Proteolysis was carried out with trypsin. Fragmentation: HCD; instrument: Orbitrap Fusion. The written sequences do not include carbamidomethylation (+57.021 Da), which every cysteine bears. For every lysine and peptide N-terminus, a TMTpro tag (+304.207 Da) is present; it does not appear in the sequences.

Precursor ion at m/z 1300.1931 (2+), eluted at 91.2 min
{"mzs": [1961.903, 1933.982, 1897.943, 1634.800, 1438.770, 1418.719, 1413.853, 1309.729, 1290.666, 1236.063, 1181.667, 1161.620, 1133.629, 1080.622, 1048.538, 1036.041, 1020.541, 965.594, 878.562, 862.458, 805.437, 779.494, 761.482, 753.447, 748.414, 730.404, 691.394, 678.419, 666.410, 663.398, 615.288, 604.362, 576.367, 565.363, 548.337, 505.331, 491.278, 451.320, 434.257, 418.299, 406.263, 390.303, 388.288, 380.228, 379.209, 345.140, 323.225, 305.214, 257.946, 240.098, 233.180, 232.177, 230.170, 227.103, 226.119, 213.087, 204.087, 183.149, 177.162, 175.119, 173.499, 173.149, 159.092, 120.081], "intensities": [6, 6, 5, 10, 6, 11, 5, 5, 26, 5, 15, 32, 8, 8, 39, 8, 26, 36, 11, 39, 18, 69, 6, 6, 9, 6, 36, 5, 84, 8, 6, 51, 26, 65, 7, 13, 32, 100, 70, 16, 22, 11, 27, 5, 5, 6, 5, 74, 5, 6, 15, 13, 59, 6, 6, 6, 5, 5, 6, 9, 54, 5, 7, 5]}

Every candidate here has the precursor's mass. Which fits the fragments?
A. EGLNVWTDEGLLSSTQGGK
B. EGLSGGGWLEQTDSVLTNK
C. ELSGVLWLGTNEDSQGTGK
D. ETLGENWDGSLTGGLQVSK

Answer B: EGLSGGGWLEQTDSVLTNK. For the b and y ions, the match counts are 6 for A, 23 for B, 5 for C and 3 for D.

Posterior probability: 99%
Explained peaks: 159.09 -> immonium W, 305.21 -> cleaved tag, 345.14 -> int(QTD), 406.26 -> a1, 434.26 -> b1, 451.32 -> y1, 491.28 -> b2, 548.34 -> y2-NH3, 565.36 -> y2, 576.37 -> a3, 604.36 -> b3, 663.40 -> a4, 666.41 -> y3, 691.39 -> b4, 730.40 -> b5-H2O, 748.41 -> b5, 761.48 -> y4-H2O, 779.49 -> y4, 805.44 -> b6, 862.46 -> b7, 878.56 -> y5, 965.59 -> y6, 1020.54 -> a8, 1048.54 -> b8, 1080.62 -> y7, 1133.63 -> a9, 1161.62 -> b9, 1181.67 -> y8, 1290.67 -> b10, 1309.73 -> y9, 1418.72 -> b11, 1438.77 -> y10, 1634.80 -> b13, 1933.98 -> b16